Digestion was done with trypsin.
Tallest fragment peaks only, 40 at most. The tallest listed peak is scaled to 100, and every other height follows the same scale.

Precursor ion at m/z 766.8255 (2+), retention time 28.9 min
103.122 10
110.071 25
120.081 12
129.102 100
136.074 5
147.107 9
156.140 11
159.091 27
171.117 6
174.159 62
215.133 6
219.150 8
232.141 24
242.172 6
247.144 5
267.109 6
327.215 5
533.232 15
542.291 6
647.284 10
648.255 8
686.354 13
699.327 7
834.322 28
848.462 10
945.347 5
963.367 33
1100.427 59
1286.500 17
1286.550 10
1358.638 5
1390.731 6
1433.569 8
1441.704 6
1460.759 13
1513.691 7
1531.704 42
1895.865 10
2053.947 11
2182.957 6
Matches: {"VFWHEGEN[Deamidated]GEDGR": "98%"}
Bonds covered: 8 of 12 | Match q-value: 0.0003 | Measured neutral mass: 1531.636 Da | Residues whose order the peaks leave open: G6-E7, G9-D11, G12-R13
Peak annotations:
232.14 → y2
533.23 → y5
648.26 → y6
834.32 → y8
963.37 → y9
1100.43 → y10
1286.50 → y11
1433.57 → y12
247.14 → b2
699.33 → b5
945.35 → y9-H2O
219.15 → a2
267.11 → int HE
110.07 → imm. H
120.08 → imm. F
159.09 → imm. W